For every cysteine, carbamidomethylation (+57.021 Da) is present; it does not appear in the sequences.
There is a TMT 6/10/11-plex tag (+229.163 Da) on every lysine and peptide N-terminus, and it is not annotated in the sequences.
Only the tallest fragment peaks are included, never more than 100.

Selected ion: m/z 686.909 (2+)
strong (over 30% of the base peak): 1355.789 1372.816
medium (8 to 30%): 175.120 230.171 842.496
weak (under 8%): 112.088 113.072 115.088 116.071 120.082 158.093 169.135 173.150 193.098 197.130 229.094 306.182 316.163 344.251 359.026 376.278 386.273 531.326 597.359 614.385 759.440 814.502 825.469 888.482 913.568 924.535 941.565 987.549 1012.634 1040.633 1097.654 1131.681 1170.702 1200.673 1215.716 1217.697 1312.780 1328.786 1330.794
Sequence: RVEVEVVGTR
Probability: 99%
Close rivals: none in contention
Calculated monoisotopic mass: 1371.8037 Da
Matched intensity: 66%
Backbone bonds with an ion: 8 of 9
Source protein: OmpA family protein (H16_A0788, Q0KDI6)
Position in protein: 205-214
Observed mass: 1371.803 Da
Order not fixed by the main ion series: V4-E5
Peak assignments: 175.120 -> y(1)+; 531.326 -> y(5)+; 759.440 -> y(7)+; 888.482 -> y(8)+; 987.549 -> y(9)+; 386.273 -> b(1)+; 614.385 -> b(3)+; 842.496 -> b(5)+; 941.565 -> b(6)+; 1040.633 -> b(7)+; 1097.654 -> b(8)+; 158.093 -> y(1)-NH3+; 316.163 -> y(3)-NH3+; 597.359 -> b(3)-NH3+; 825.469 -> b(5)-NH3+; 924.535 -> b(6)-NH3+; 814.502 -> a(5)+; 913.568 -> a(6)+; 1012.634 -> a(7)+; 1372.816 -> prec+; 112.088 -> immonium R-NH3; 230.171 -> whole tag

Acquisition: Sample species: Cupriavidus necator H16. The sample: strain: H16; material: cells. The protease used was trypsin. These spectra were measured on Q Exactive. Note that fragments of known charge are reported as if singly charged.